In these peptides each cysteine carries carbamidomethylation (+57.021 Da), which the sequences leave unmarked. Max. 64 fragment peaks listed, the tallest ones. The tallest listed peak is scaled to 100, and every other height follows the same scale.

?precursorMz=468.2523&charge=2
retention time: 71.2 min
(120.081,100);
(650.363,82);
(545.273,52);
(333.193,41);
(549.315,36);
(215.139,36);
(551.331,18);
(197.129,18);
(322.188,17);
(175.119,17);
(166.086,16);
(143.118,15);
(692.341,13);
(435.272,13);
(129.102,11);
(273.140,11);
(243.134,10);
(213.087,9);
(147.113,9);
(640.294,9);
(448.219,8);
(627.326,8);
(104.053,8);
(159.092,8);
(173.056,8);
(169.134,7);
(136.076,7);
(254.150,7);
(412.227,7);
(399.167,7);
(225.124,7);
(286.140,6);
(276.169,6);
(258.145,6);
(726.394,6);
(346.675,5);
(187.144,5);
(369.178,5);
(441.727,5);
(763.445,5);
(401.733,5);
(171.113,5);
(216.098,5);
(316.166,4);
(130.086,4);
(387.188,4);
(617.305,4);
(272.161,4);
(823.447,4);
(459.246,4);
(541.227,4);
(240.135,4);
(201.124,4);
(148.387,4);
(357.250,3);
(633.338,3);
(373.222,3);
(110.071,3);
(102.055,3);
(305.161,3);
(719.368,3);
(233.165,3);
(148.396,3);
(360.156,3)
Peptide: DGLTNIFR
Estimated probability: 0.99
Also possible: none
Molecular formula: C41H66N12O13 | Monoisotopic mass: 934.4872 Da | Share of listed intensity explained: 54% | Bond coverage: 6 of 7 | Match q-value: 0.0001 | Species: Cricetulus griseus
Ion assignments: y1 = 175.12; y2 = 322.19; y3 = 435.27; y4 = 549.32; y5 = 650.36; y6 = 763.45; b2 = 173.06; b3 = 286.14; b4 = 387.19; y2-NH3 = 305.16; y5-NH3 = 633.34; y6-H2O++ = 373.22; y7-H2O++ = 401.73; b4-H2O = 369.18; a3 = 258.15; p-H2O++ = 459.25; internal-GL-CO = 143.12; internal-GL = 171.11; internal-LT-CO = 187.14; internal-LT-H2O = 197.13; internal-LT = 215.14; internal-TN = 216.10; internal-GLT-H2O = 254.15; internal-GLT = 272.16; imm(F) = 120.08

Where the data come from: The sample was sourced from Cricetulus griseus. Recorded for this sample: strain: CHO-K1GS (non-antibody producing); material: cell pellet; medium: CD FortiCHO with 4 mM L-glutamine; treatment: cycloheximide before harvest; dose: 100 µg/ml for 5 min; time: 96 h (exponential phase). The digest was prepared with trypsin. MS/MS on Orbitrap Eclipse, fragmentation by HCD.